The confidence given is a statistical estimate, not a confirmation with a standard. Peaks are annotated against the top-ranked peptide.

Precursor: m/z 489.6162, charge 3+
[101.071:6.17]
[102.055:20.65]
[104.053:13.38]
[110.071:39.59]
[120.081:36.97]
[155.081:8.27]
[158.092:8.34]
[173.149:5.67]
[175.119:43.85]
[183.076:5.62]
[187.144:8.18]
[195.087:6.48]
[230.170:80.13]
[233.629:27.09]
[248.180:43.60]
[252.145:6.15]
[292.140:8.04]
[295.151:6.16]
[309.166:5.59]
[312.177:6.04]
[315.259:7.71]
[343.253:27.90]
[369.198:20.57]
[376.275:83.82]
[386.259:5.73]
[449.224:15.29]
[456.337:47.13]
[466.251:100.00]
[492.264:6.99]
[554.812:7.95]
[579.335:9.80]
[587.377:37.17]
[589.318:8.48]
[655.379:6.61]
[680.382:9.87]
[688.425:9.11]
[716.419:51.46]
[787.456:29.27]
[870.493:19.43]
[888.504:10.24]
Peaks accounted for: 175.119: y1; 312.177: y2; 369.198: y3; 466.251: y4; 233.629: y4 2+; 579.335: y5; 680.382: y6; 343.253: b1; 456.337: b2; 587.377: b3; 716.419: b4; 787.456: b5; 888.504: b6; 158.092: y1-NH3; 295.151: y2-NH3; 449.224: y4-NH3; 870.493: b6-H2O; 315.259: a1; 688.425: a4; 155.081: internal PG; 195.087: internal GH; 292.140: internal PGH; 102.055: E immonium; 104.053: M immonium; 110.071: H immonium; 230.170: tag ion
Ranked matches:
1. [+229.1629]-LLMEATLPGHR (prob. 99%)
Mods: a TMT 6/10/11-plex tag on the N-terminus; Chemical formula: C62[13C]4H112N17[15N]O17S; Theoretical neutral mass: 1465.8278 Da; Mass error: -0.7 ppm; Intensity explained: 74%; Bond coverage: 10 of 10; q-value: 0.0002; Protein match: Sialidase-3 (Neu3, Q9JMH7); Residues: 75-85; Species: Mus musculus; Measured neutral mass: 1465.827 Da

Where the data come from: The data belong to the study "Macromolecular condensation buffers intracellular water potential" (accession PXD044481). Material from Mus musculus was analysed. Cleavage enzyme: trypsin. Fragmentation: HCD; instrument: Q Exactive.